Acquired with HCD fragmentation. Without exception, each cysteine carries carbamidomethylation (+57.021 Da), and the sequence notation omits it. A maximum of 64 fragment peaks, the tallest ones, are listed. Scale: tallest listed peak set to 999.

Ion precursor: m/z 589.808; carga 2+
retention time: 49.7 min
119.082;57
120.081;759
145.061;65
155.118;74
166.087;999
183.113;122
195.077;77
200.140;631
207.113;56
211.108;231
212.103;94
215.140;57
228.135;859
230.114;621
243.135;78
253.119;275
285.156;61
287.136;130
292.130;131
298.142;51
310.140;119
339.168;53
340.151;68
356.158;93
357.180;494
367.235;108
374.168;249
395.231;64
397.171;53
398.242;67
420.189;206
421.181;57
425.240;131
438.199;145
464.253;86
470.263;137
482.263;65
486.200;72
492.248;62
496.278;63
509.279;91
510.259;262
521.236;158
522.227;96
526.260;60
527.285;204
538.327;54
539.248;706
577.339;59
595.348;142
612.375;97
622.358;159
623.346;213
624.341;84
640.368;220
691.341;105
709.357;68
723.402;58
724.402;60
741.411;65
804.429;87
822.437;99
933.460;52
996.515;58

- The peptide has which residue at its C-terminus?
  Phenylalanine, i.e. F.

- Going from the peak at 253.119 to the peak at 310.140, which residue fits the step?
  It works out to 57.021, which fits glycine (G) (residue mass 57.021).

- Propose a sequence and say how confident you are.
  * NLELGLTQGSF 0.99

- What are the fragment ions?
  - y1, 166.09
- b2, 228.14
- imm(F), 120.08
- y5, 539.25
- a2, 200.14
- internal TQ, 230.11
- b3, 357.18
- y2, 253.12
- b5-NH3, 510.26
- internal TQGS, 374.17
- b2-NH3, 211.11
- b6, 640.37
- b6-NH3, 623.35
- y4-H2O, 420.19
- b5, 527.29
- b6-H2O, 622.36
- y5-H2O, 521.24
- y4, 438.20
- b4, 470.26
- y3-H2O, 292.13
- internal TQG, 287.14
- y3, 310.14
- y7-H2O, 691.34
- y8, 822.44
- a6, 612.38
- internal TQ-H2O, 212.10
- y8-H2O, 804.43
- internal LE, 243.14
- b3-NH3, 340.15
- y7, 709.36
- internal GS, 145.06
- b7, 741.41
- b7-H2O, 723.40
- internal LT, 215.14
- b3-H2O, 339.17

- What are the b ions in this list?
  b2, b3, b4, b5, b6 and b7.